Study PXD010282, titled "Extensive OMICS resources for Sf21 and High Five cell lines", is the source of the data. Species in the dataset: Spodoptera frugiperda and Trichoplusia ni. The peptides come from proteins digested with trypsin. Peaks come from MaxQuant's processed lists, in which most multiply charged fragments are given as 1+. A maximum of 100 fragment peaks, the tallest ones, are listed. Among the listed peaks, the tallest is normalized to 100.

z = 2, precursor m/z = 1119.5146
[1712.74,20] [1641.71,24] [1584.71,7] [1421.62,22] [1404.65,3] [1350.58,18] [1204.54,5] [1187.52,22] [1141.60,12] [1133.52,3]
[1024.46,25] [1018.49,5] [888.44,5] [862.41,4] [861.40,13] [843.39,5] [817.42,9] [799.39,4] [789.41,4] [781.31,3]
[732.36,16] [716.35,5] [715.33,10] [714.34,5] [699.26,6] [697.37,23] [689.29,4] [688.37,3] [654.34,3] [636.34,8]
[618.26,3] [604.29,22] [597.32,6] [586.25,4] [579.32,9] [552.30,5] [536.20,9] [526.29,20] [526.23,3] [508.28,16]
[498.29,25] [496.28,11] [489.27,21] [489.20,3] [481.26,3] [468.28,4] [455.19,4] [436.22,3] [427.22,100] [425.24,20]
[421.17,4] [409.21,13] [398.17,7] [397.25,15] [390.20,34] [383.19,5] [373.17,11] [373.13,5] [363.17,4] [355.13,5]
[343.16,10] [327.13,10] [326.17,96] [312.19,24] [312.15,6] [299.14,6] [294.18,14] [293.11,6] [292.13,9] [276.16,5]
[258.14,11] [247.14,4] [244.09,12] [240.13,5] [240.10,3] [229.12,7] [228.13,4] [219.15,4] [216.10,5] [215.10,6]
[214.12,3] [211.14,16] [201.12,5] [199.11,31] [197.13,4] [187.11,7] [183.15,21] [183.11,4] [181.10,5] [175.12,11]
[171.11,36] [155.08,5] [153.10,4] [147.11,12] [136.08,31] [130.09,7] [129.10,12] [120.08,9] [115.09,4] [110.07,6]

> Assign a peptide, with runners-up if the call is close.
TPLDVAGYAYYYEQDVNEK (0.99)

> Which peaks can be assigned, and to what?
129.10  y1-H2O
130.09  y1-NH3
136.08  immonium Y
147.11  y1
171.11  a2
181.10  b2-H2O
183.15  internal PL-CO
187.11  internal DV-CO
199.11  b2
201.12  internal LD-CO
211.14  internal PL
214.12  internal VN
215.10  internal DV
216.10  internal QD-CO
228.13  internal VAG
229.12  internal LD
244.09  internal QD
258.14  y2-H2O
276.16  y2
292.13  internal AGY
293.11  internal YE
294.18  b3-H2O
299.14  internal YY-CO
312.19  b3
326.17  internal PLD
327.13  internal YY
343.16  internal QDV
363.17  internal AGYA
373.17  y3-NH3
390.20  y3
398.17  internal YAY
409.21  b4-H2O
421.17  internal YEQ
425.24  internal PLDV
427.22  b4
455.19  internal GYAY
489.27  y4
496.28  internal PLDVA
498.29  a5
508.28  b5-H2O
526.29  b5
536.20  internal YEQD
579.32  b6-H2O
597.32  b6
604.29  y5
636.34  b7-H2O
654.34  b7
714.34  y6-H2O
715.33  y6-NH3
732.36  y6
799.39  b8-H2O
817.42  b8
843.39  y7-H2O
861.40  y7
888.44  b9
1024.46  y8
1187.52  y9
1350.58  y10
1421.62  y11
1641.71  y13
1712.74  y14

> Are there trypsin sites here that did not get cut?
Missed cleavages: none.